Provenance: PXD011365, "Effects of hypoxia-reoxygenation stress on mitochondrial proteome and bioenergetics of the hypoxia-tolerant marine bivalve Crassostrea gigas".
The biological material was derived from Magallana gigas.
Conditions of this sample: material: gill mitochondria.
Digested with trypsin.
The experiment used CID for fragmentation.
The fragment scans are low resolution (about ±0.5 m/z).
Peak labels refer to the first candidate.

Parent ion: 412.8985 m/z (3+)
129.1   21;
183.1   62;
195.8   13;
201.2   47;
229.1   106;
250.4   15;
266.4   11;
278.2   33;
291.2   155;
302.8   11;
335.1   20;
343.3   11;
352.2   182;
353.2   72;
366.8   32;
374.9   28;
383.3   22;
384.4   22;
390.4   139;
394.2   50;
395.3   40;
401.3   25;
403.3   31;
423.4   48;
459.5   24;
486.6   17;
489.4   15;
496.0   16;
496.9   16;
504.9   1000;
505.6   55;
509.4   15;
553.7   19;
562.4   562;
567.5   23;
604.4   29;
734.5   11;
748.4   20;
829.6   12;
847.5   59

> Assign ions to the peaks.
291.2 [y3 +GSK], 390.4 [y4 +V], 489.4 [y5 +V], 604.4 [y6 +D], 366.8 [y7++ +K], 423.4 [y8++ +L], 504.9 [y9++ +Y], 562.4 [y10++ +D], 229.1 [b2 +LD], 374.9 [b6++], 847.5 [b7 +V], 129.1 [y1-H2O], 201.2 [a2]

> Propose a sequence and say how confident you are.
1. LDYLKDVVGSK | secure, 99%